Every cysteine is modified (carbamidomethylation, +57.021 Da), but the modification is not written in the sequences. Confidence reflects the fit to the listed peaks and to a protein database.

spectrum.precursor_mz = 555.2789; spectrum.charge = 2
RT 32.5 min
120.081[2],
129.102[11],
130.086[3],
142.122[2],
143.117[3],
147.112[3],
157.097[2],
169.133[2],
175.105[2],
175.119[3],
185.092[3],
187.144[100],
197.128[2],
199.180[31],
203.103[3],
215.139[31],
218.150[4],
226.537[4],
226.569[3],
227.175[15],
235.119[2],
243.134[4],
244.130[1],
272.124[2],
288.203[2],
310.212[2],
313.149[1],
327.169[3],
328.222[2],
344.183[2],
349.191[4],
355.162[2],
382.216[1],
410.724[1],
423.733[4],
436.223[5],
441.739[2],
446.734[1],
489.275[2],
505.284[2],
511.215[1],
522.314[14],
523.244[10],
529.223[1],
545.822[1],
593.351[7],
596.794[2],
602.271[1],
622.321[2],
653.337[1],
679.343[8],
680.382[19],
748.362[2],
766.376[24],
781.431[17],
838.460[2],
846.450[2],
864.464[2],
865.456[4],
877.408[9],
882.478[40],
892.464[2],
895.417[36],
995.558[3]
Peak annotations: 187.14 -> a2 | 895.42 -> y9 | 215.14 -> b2 | 766.38 -> y8 | 129.10 -> y1-H2O | 877.41 -> y9-H2O | 679.34 -> y7 | 436.22 -> y4 | 218.15 -> y2 | 243.13 -> int(LE) | 349.19 -> y3 | 147.11 -> y1 | 130.09 -> y1-NH3 | 344.18 -> b3 | 622.32 -> y6 | 197.13 -> b2-H2O | 748.36 -> y8-H2O | 157.10 -> int(GV) | 244.13 -> int(SGV)
Sequences that fit: {"TLESGVSSMAK": "99%"}
Modified residues: none | Theoretical neutral mass: 1108.5434 Da | Precursor error: -0.2 ppm | Cleavages seen: 8 of 10 | Source protein: EDD domain protein, DegV family (Ferpe_0892, H9UBW1) | Location: 201-211

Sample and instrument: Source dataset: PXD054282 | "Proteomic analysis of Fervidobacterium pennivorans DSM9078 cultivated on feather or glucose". The biological material was derived from Fervidobacterium pennivorans DSM 9078. Sample conditions: strain: DSM 9078; genome: CP003260. The protease used was trypsin. What were the spectra measured on? Orbitrap Exploris 480.